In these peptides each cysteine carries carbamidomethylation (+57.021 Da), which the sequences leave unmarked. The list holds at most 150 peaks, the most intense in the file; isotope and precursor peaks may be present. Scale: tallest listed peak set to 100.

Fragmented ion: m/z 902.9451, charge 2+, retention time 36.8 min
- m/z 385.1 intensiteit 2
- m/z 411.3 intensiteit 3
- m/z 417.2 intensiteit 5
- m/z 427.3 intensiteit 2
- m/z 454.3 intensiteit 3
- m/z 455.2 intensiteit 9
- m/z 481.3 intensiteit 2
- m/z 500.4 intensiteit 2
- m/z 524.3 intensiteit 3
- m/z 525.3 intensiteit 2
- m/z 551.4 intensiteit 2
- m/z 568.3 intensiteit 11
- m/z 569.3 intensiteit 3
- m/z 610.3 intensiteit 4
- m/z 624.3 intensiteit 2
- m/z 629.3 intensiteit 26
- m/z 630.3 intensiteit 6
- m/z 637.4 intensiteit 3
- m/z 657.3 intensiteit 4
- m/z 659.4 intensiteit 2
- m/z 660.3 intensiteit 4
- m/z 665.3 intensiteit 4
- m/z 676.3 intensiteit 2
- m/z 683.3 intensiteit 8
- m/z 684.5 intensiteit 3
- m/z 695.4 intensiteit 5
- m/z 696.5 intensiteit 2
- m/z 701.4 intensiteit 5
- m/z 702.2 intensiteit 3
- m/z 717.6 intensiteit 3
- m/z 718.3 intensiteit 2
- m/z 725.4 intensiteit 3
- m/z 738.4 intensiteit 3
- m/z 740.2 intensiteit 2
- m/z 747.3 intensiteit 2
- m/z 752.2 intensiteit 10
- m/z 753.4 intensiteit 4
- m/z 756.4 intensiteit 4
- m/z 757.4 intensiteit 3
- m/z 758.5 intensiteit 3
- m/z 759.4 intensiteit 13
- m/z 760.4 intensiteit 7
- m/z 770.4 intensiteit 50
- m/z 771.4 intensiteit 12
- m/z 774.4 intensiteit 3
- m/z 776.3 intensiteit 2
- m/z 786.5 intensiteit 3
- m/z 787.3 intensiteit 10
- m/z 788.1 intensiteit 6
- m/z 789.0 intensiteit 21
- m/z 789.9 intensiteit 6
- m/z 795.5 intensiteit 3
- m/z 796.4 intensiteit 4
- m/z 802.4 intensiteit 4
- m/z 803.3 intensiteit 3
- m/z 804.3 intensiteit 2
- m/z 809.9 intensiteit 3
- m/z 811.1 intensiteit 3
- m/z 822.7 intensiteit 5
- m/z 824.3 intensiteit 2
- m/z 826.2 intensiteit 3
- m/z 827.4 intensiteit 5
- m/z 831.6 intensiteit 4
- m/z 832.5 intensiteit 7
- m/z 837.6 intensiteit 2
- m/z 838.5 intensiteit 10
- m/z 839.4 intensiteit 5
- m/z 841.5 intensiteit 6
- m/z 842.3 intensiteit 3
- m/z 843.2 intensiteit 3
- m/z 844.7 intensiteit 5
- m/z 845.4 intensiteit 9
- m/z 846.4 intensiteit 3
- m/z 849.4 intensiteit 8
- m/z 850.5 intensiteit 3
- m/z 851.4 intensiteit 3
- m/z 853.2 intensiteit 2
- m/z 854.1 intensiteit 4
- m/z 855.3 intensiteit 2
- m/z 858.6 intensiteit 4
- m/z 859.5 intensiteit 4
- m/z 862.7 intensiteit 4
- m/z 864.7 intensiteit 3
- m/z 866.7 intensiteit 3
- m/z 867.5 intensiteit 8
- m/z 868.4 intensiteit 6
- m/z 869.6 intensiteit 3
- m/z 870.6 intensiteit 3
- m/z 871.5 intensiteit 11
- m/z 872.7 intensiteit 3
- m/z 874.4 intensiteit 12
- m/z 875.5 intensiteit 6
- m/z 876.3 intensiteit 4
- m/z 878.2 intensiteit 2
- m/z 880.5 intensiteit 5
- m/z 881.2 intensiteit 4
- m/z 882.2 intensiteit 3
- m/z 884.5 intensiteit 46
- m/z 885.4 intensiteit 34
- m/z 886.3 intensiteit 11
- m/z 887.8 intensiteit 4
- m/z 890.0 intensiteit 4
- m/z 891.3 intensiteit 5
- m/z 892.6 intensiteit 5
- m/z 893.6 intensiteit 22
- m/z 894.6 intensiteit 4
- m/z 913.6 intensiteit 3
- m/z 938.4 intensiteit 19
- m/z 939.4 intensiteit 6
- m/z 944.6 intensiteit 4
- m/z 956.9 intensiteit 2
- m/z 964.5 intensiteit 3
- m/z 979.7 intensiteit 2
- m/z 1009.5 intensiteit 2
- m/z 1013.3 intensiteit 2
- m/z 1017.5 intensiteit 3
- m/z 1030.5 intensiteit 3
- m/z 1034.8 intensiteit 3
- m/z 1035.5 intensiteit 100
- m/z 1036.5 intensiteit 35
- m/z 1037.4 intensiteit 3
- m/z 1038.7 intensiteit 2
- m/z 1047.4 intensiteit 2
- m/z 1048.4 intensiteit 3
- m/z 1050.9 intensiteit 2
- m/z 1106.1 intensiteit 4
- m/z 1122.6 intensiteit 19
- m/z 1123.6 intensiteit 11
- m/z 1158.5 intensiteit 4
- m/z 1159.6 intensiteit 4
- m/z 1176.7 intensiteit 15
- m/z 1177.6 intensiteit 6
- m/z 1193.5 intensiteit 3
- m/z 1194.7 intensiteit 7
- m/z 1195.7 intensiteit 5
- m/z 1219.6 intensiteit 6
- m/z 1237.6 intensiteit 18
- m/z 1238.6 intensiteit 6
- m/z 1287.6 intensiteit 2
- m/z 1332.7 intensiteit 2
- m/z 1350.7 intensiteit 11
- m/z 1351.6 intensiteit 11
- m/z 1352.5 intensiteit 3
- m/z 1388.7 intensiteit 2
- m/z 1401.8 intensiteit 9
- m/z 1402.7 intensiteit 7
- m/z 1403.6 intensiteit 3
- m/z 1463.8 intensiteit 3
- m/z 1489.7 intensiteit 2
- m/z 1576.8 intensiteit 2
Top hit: AAQALLDSPPPDPDAGNR 0.99
Modifications: none | Chemical formula: C76H121N23O28 | Calculated mass: 1803.8751 Da | Backbone bonds with an ion: 9 of 17 | Neutral mass: 1803.876 Da | Residues whose order the peaks leave open: A1-A4, P11-D12, P13-D14, A15-R18
Identified fragments: 417.2 = y4, 427.3 = a5, 455.2 = b5, 551.4 = b6-NH3, 568.3 = b6, 569.3 = b6 isotope, 629.3 = y6, 630.3 = y6 isotope, 683.3 = b7, 770.4 = b8, 771.4 = b8 isotope, 841.5 = y8, 842.3 = y8 isotope, 849.4 = b9-H2O, 867.5 = b9, 868.4 = b9 isotope, 938.4 = y9, 939.4 = y9 isotope, 964.5 = b10, 1017.5 = y10-H2O, 1035.5 = y10, 1036.5 = y10 isotope, 1122.6 = y11, 1123.6 = y11 isotope, 1176.7 = b12, 1177.6 = b12 isotope, 1237.6 = y12, 1238.6 = y12 isotope, 1350.7 = y13, 1351.6 = y13 isotope, 1388.7 = b14, 1463.8 = y14

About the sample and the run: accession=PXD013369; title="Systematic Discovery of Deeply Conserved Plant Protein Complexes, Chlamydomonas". The origin of the sample is Chlamydomonas reinhardtii. The enzyme used for digestion was trypsin. Ions fragmented via CID. Fragment masses are of low resolution, good to about 0.5 m/z.